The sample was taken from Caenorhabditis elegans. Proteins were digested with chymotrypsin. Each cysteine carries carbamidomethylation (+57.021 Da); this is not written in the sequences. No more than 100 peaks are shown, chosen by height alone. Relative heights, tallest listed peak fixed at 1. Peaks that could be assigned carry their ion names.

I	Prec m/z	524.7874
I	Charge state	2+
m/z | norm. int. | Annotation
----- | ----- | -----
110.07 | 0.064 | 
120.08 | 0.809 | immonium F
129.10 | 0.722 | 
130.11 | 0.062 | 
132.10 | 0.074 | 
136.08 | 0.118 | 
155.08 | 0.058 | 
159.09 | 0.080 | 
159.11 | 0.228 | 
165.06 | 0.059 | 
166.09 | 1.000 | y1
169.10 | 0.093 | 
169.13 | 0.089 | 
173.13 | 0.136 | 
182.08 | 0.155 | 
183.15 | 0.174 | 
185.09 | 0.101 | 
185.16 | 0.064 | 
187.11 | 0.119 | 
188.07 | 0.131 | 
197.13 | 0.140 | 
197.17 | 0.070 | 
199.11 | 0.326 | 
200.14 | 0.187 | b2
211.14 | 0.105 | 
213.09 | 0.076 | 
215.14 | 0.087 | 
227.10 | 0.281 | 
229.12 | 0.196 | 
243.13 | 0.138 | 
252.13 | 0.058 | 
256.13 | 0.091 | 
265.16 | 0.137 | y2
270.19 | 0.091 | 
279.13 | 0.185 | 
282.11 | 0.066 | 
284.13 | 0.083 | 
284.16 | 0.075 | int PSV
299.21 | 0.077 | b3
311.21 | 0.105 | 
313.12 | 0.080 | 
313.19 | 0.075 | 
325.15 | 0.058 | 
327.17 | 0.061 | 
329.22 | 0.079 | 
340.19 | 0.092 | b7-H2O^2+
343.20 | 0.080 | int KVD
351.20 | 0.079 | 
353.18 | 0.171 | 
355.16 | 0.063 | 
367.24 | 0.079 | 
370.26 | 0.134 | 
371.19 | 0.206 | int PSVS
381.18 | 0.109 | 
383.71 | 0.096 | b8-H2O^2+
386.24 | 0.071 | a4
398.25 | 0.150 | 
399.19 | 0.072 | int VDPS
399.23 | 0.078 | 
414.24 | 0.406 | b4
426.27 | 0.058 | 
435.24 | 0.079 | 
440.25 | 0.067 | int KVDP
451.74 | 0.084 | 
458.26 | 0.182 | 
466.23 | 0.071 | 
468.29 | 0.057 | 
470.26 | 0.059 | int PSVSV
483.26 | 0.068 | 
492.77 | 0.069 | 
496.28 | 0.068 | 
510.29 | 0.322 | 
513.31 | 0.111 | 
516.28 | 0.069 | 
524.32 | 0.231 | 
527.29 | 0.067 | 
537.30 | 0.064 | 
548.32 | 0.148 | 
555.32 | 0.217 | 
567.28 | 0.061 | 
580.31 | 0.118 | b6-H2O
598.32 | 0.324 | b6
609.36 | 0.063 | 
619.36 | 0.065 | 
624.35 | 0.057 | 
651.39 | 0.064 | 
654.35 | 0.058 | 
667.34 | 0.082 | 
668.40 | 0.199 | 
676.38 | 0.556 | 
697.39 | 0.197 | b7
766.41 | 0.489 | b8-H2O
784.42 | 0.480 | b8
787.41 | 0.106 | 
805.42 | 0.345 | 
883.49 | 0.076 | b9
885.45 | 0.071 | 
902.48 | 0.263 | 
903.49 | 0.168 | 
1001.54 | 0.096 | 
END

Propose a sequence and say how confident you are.
AKVDPSVSVF
Estimated probability: 0.99